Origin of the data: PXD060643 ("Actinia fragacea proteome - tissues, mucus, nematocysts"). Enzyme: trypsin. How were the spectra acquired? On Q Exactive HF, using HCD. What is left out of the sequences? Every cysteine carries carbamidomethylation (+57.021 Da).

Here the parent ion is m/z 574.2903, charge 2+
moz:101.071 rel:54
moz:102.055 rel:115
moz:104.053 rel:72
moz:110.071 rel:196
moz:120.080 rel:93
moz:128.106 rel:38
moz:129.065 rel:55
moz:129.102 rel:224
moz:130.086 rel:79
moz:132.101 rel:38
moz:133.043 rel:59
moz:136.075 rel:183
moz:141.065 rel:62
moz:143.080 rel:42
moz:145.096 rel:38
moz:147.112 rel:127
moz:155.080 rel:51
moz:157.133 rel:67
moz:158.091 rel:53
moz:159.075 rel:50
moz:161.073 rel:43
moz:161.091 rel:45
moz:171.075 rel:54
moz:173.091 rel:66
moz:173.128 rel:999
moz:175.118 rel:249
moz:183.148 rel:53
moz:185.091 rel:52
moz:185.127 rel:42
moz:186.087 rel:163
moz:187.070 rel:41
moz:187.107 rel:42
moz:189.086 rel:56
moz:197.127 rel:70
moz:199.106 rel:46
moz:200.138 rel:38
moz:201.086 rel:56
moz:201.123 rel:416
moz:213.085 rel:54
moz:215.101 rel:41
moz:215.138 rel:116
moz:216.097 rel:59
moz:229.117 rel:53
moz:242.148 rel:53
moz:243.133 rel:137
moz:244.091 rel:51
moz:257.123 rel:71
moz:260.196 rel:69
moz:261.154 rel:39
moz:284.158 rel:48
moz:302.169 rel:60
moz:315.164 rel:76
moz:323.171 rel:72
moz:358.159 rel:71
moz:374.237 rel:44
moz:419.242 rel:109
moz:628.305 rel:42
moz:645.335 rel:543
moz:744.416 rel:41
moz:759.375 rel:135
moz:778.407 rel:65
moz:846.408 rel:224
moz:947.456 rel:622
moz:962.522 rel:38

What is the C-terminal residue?
Arginine [R].

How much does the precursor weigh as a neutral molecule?
In daltons, 1146.566, from (m/z − 1.00728) × 2.

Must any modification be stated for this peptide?
No modifications to list.

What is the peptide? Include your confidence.
SITSNPELMR (99%)

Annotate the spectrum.
102.055,immonium E
104.053,immonium M
158.091,y1-NH3
161.091,internal-TS-CO
171.075,internal-TS-H2O
173.128,a2
175.118,y1
189.086,internal-TS
197.127,internal-IT-H2O
201.123,b2
215.138,internal-IT
243.133,internal-EL
284.158,b3-H2O
302.169,b3
323.171,y5++
419.242,y3
628.305,y5-NH3
645.335,y5
759.375,y6
846.408,y7
947.456,y8

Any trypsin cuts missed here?
None were missed.

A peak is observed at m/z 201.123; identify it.
m/z 201.123 = b2; the first 2 residues (SI), charge 1+.

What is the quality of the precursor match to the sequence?
From the calculated m/z, 574.2924, an error of -3.7 ppm follows.

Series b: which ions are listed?
b2 and b3.